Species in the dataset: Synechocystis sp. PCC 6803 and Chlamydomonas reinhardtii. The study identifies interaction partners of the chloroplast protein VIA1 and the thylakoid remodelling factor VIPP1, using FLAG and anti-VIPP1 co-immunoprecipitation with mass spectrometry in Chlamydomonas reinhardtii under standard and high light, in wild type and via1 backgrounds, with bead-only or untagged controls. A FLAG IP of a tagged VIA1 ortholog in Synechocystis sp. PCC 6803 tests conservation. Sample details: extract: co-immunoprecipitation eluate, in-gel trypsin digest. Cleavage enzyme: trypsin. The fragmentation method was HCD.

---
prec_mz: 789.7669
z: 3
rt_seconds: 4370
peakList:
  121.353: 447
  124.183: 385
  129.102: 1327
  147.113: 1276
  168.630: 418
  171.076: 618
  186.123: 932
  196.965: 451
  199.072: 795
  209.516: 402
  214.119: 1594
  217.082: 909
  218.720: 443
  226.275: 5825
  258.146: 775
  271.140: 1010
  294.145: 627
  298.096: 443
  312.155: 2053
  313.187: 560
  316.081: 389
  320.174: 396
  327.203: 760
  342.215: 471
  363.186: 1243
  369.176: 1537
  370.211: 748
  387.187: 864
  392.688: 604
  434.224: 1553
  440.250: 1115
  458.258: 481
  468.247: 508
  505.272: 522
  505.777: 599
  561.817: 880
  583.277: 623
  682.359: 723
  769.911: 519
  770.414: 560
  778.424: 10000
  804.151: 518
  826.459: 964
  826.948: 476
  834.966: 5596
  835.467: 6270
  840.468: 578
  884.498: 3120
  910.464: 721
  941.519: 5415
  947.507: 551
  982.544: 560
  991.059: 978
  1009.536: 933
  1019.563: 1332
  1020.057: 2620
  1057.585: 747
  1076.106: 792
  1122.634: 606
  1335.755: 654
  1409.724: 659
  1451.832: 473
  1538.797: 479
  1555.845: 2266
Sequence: ESLGVNVLPASSRPAGSVVIASEK
How sure: 0.90
Formula: C102H175N29O35
Calculated mass: 2366.2805 Da
Precursor error: -0.7 ppm
Share of listed intensity explained: 73%
Bonds covered: 11 of 23
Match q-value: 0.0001
Protein match: isoleucine--tRNA ligase (CHLRE_16g651750v5, A8J9F3)
Precursor neutral mass: 2366.279 Da
Fragment matches: 129.102 [y1-H2O], 147.113 [y1], 186.123 [int. VN-CO], 199.072 [b2-H2O], 214.119 [int. VN], 217.082 [b2], 258.146 [y2-H2O], 271.140 [int. GVN], 312.155 [b3-H2O], 313.187 [int. VNV], 327.203 [int. NVL], 363.186 [y3], 369.176 [b4-H2O], 370.211 [int. GVNV], 387.187 [b4], 434.224 [y4], 468.247 [b5-H2O], 583.277 [b6-NH3], 769.911 [y16-NH3 2+], 770.414 [y16-NH3 2+ isotope], 778.424 [y16 2+], 826.459 [y17-NH3 2+], 834.966 [y17 2+], 835.467 [y17 2+ isotope], 884.498 [y18 2+], 941.519 [y19 2+], 982.544 [y20-NH3 2+], 991.059 [y20 2+], 1019.563 [y21 2+], 1020.057 [y21 2+ isotope], 1057.585 [y11], 1076.106 [y22 2+], 1555.845 [y16]